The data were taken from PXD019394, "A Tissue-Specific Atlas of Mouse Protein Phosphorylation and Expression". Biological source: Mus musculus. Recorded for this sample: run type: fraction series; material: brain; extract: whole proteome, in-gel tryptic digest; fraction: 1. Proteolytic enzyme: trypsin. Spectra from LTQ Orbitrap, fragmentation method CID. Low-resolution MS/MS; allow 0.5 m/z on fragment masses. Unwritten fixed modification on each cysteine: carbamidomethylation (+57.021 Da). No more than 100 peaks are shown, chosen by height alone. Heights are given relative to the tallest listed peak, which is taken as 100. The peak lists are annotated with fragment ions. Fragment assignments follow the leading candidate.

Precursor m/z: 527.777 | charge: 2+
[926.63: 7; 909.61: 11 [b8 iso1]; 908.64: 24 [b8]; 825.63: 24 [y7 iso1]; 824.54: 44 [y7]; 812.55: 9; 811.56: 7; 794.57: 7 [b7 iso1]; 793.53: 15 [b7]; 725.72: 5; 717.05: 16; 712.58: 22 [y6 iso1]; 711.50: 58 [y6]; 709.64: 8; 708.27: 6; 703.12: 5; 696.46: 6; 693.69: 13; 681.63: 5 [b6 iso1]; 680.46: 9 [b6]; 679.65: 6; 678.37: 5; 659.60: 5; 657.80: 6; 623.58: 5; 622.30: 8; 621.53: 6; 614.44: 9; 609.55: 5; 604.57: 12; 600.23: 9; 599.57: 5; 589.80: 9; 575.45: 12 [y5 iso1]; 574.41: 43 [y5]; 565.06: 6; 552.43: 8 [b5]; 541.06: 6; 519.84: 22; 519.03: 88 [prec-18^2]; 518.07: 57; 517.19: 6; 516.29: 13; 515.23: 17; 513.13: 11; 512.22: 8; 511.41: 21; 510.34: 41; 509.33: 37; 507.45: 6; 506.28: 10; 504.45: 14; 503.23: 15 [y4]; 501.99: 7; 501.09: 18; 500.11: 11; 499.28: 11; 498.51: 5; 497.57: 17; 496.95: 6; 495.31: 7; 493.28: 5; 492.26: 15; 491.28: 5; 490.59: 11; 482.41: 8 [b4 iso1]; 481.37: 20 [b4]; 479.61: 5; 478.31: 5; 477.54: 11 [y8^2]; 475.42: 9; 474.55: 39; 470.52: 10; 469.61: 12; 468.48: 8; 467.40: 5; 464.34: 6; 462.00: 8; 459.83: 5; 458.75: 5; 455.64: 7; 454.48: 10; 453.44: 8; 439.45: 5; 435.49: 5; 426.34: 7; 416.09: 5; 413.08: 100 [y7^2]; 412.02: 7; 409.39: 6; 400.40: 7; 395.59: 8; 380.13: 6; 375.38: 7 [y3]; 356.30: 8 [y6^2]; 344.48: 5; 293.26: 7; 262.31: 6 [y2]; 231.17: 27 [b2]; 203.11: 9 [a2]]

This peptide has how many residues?
Residues: 9.

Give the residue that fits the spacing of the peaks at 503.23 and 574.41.
Here the gap is 71.18, a match for alanine (A) with its residue mass of 71.04.

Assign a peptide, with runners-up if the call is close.
1) TELHAQLDK | confident, 99%

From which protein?
Nesprin-1 (Syne1, Q6ZWR6), residues 4594 to 4602.

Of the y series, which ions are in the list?
y2, y3, y4, y5, y6, y7 and y8.

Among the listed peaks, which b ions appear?
b2, b4, b5, b6, b7 and b8.